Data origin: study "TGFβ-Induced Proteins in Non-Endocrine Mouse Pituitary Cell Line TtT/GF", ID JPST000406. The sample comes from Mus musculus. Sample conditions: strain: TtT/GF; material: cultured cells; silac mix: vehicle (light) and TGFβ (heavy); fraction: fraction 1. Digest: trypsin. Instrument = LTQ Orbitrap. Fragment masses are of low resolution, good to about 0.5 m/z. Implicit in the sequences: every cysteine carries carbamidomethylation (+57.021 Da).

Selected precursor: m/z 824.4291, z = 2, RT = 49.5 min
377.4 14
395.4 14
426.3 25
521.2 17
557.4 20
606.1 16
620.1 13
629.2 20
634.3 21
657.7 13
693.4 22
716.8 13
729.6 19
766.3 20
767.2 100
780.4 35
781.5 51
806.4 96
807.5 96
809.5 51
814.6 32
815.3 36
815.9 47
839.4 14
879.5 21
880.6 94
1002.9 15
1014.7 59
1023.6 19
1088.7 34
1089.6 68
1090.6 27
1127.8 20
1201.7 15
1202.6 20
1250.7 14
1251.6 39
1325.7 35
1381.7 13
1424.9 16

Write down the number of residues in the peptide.
14 residues long.

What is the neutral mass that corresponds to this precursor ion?
The expression (m/z − 1.00728) × 2 evaluates to 1646.844 Da.

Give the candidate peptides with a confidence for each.
DFEELK(+6)AEEIDVAK(+6), high

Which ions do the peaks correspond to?
- y7, 809.5
- y8, 880.6
- y9, 1014.7
- y10, 1127.8
- y11²⁺, 629.2
- y12²⁺, 693.4
- y13²⁺, 767.2
- b4, 521.2
- b5, 634.3
- b7, 839.4
- b10²⁺, 606.1
- b11, 1325.7
- b12, 1424.9
- y11-H2O²⁺, 620.1
- prec-H2O²⁺, 815.9

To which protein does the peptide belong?
Microtubule-associated protein 1B (Map1b, P14873), residues 836 to 849.